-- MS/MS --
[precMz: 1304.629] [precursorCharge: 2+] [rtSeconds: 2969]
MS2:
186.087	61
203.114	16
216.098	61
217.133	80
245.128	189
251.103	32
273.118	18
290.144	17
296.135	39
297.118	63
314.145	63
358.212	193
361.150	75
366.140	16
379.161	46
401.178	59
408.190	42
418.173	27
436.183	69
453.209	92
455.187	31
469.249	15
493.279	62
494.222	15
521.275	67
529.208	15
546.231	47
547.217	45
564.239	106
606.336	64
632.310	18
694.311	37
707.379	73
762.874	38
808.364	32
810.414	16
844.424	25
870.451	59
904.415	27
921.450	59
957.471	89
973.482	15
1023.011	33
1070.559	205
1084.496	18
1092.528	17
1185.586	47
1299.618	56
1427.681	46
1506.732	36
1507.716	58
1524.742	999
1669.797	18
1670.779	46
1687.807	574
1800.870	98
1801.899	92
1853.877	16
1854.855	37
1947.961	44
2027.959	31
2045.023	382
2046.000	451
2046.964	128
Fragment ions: y5+ (606.336); y6+ (707.379); y7+ (870.451); y8+ (957.471); y9+ (1070.559); y10+ (1185.586); y11+ (1299.618); y12+ (1427.681); y13+ (1524.742); y13++ (762.874); y14+ (1687.807); y15+ (1800.870); y16+ (1947.961); y17+ (2045.023); y17++ (1023.011); b2+ (251.103); b3+ (379.161); b4+ (436.183); b5+ (564.239); b7+ (808.364); b8+ (921.450); b9+ (1084.496); y13-H2O+ (1506.732); y13-NH3+ (1507.716); y14-H2O+ (1669.797); y14-NH3+ (1670.779); y17-NH3+ (2027.959); b3-H2O+ (361.150); b4-H2O+ (418.173); b5-H2O+ (546.231); b5-NH3+ (547.217); b8-NH3+ (904.415); a4+ (408.190); int QG (186.087); int SQ (216.098); int PF-CO (217.133); int PF (245.128); int SQG (273.118); int QGQ (314.145); int PFI (358.212); int SQGQ (401.178); int PQND (455.187); int PFIY (521.275)
Sequences that fit:
1. YSQGQPFIYPQNDLSYTGNFLR | 0.99
Chemical formula: C120H170N30O36; Intensity explained: 79%; Bond coverage: 16 of 21; Precursor neutral mass: 2607.243 Da; Residues the ladder does not order: Y1-S2, G18-R22

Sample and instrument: The peptides come from proteins digested with trypsin. Measured on Q Exactive.